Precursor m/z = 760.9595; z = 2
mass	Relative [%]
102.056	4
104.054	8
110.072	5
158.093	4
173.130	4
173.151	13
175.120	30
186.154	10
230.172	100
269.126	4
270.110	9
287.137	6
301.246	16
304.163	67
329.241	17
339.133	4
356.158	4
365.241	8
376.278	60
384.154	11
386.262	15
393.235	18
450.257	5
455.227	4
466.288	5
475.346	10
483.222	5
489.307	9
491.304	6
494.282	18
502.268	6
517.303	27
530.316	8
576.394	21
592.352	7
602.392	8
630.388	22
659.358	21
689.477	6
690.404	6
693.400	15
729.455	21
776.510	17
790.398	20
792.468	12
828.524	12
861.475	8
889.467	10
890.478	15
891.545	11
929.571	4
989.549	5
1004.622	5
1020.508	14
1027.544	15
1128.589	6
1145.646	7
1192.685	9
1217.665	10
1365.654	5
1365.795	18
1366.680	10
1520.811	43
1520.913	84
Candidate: [TMT6plex]-VGMIVVTTDK[TMT6plex] - confident
Modified residues: a TMT 6/10/11-plex tag on the N-terminus and a TMT 6/10/11-plex tag on K10
Chemical formula: C62[13C]8H123N13[15N]2O19S
Matched intensity: 48%
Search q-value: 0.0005
Taxon: Cupriavidus necator
Observed mass: 1519.904 Da
Order not shown by the fragments: none
Peak annotations:
ion	m/z
y1	376.278
y2	491.304
y3	592.352
y4	693.400
y5	792.468
y6	891.545
y7	1004.622
y9	1192.685
b1	329.241
b2	386.262
b3	517.303
b4	630.388
b5	729.455
b6	828.524
b7	929.571
b9	1145.646
a1	301.246
a3	489.307
a4	602.392
prec	1520.913
imm(M)	104.054
intact tag	230.172

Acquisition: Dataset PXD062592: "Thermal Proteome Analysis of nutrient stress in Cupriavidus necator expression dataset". The material is from Cupriavidus necator H16. Recorded for this sample: strain: H16; material: cells. Peptides were produced with trypsin as the protease. Tandem mass spectra were obtained on Q Exactive. The peak lists were processed by MaxQuant, which moves fragments of known charge to their 1+ m/z.